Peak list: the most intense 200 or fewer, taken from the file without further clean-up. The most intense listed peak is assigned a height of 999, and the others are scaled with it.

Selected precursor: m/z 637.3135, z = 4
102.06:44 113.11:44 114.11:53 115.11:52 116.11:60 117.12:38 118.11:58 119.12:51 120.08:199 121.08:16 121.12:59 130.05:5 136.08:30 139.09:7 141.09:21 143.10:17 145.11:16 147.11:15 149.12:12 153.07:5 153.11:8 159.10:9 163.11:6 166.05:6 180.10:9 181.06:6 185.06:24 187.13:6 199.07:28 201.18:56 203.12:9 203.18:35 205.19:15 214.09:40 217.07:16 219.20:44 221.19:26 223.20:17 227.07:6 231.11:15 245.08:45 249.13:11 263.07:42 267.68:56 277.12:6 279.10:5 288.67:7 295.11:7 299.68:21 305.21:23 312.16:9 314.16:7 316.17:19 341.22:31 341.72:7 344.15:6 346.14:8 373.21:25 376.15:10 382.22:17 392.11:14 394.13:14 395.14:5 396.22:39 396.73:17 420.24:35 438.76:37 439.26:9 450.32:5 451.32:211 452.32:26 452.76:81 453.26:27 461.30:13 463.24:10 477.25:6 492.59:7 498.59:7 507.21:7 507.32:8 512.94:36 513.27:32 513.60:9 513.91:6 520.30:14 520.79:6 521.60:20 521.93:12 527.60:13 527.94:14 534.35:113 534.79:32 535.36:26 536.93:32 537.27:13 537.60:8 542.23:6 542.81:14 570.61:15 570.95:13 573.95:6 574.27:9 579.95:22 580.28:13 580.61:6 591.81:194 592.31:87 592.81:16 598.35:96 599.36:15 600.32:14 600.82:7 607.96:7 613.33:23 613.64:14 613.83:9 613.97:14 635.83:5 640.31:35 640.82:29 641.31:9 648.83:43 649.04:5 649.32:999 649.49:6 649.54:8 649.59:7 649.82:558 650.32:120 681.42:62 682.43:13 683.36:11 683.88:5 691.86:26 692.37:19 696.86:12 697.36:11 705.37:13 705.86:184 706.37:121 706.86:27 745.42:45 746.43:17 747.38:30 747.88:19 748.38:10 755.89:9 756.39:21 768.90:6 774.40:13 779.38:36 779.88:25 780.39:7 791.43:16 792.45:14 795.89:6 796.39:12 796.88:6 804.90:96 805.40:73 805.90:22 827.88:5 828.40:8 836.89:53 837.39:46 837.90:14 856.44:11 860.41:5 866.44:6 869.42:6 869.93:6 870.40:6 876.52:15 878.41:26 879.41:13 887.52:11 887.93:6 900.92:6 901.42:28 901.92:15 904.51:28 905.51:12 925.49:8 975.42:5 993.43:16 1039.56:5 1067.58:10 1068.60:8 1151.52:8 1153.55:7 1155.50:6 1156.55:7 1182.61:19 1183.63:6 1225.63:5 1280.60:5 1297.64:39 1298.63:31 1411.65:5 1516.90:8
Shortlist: {"[+304.2054]-DRSQLYDDLM[+15.9949]DEFM[+15.9949]K[+304.2054]": "near certain, 99%"}
Modified residues: an iTRAQ 8-plex tag on the N-terminus, oxidation on M10, oxidation on M14 and an iTRAQ 8-plex tag on K15; Molecular formula: C95[13C]14H172N26[15N]2O37S2; Error: -1.6 ppm; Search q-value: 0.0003; Observed mass: 2545.225 Da; Residues the ladder does not order: S3-Q4
Interpreted peaks: y_1 451.32, y_2 598.35, y_2 2+ 299.68, y_3 745.42, y_3 2+ 373.21, y_11 2+ 878.41, b_1 420.24, b_2 2+ 288.67, b_4 791.43, b_4 2+ 396.22, b_5 904.51, b_5 2+ 452.76, b_6 1067.58, b_7 1182.61, b_7 2+ 591.81, b_8 1297.64, b_8 2+ 649.32, b_9 2+ 705.86, b_10 2+ 779.38, b_11 2+ 836.89, b_12 2+ 901.42, y_2-CH4SO 534.35, y_2-CH4SO 2+ 267.68, y_3-CH4SO 681.42, y_3-CH4SO 2+ 341.22, y_4-H2O 856.44, y_5-CH4SO 925.49, b_4-NH3 774.40, b_8-NH3 1280.60, b_8-H2O 2+ 640.31, b_9-H2O 2+ 696.86, b_11-H2O 2+ 827.88, a_5 876.52, internal DE-H2O 227.07, internal DE 245.08, internal EF-CO 249.13, internal M[+15.9949]D 263.07, internal EF 277.12, internal YD 279.10, internal FM[+15.9949] 295.11, internal DDL 344.15, internal DLM[+15.9949] 376.15, internal M[+15.9949]DE 392.11, internal YDD 394.13, internal LYDD 507.21, E immonium 102.06, Y immonium 136.08, tag ion 305.21, reporter 113.11, reporter 114.11, reporter 115.11, reporter 116.11, reporter 117.12, reporter 118.11, reporter 119.12, reporter 121.12, y_3-CH4SO 2+ M+1 341.72, b_4 2+ M+1 396.73, y_1 M+1 452.32, b_5 2+ M+1 453.26, y_2-CH4SO M+1 535.36, b_7 2+ M+1 592.31, b_7 2+ M+2 592.81, y_2 M+1 599.36, b_8-H2O 2+ M+1 640.82, b_8-H2O 2+ M+2 641.31, y_3-CH4SO M+1 682.43, b_9-H2O 2+ M+1 697.36, b_9 2+ M+1 706.37, b_9 2+ M+2 706.86, y_3 M+1 746.43, b_10 2+ M+1 779.88, b_10 2+ M+2 780.39, b_4 M+1 792.45, b_11 2+ M+1 837.39, b_11 2+ M+2 837.90, b_12 2+ M+1 901.92, b_5 M+1 905.51, b_6 M+1 1068.60, b_7 M+1 1183.63, b_8 M+1 1298.63

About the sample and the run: The biological source of the sample is Rattus rattus. The protein sample was treated with trypsin for digestion. Mass spectrometer LTQ Orbitrap Velos, fragmentation HCD.